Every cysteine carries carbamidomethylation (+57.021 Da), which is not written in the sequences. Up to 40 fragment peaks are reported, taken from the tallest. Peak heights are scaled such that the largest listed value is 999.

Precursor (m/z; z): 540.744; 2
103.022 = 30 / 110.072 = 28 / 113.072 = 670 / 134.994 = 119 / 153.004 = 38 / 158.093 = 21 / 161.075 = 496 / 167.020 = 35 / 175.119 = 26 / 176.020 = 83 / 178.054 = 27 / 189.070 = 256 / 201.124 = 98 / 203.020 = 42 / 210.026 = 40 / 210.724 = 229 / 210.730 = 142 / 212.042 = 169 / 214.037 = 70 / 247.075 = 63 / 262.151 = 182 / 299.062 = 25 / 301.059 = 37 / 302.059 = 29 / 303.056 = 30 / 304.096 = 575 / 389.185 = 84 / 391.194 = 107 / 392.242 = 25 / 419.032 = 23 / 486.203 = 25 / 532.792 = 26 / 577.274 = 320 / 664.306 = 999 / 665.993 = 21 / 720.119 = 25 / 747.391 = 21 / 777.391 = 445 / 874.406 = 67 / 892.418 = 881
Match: GMDLSWESR (prob. 0.99)
PTMs: none
Chemical formula: C45H69N13O16S
Calculated mass: 1079.4706 Da
Explained intensity: 69%
Bond coverage: 7 of 8
From protein: Ligand-dependent corepressor (LCOR, Q96JN0)
Position in protein: 260-268
Neutral mass: 1079.473 Da
Annotated peaks: y1-NH3+ = 158.093 | a2+ = 161.075 | y1+ = 175.119 | b2+ = 189.070 | LS internal = 201.124 | MD internal = 247.075 | y2+ = 262.151 | b3+ = 304.096 | y3+ = 391.194 | b5-H2O+ = 486.203 | y4+ = 577.274 | y5+ = 664.306 | y6+ = 777.391 | y7-H2O+ = 874.406 | y7+ = 892.418

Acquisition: The specimen is from Homo sapiens. Recorded for this sample: strain: U2OS; material: cells; method: Q Exactive HF; fraction: F1. The proteins had been digested by trypsin. The fragments were produced by HCD.